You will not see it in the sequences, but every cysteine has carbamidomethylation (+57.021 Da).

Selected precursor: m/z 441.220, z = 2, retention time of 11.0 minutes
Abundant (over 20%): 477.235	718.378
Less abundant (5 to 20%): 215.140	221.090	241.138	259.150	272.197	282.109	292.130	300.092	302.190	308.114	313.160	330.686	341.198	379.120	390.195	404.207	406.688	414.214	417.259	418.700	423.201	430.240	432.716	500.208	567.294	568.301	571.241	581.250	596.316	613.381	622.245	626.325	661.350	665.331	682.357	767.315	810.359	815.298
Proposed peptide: YGALSNEK (very high, 99%)
Modifications: none; Bonds covered: 5 of 7; Protein's organism: Brucella abortus
Fragment annotation: y7 718.38, y4 477.24, b2 221.09, y6 661.35, precursor-NH3²⁺ 432.72, b3 292.13, y3 390.20

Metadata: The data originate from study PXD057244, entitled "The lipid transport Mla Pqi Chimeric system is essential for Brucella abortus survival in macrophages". The sample under study is from Brucella abortus. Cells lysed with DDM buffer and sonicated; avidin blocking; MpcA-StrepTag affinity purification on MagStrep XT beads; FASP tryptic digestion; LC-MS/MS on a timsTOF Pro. Conditions of this sample: material: cell lysate; extract: Strep-tag affinity pull-down of MpcA (MagStrep XT beads). Proteins were proteolysed with trypsin. Acquired on timsTOF Pro.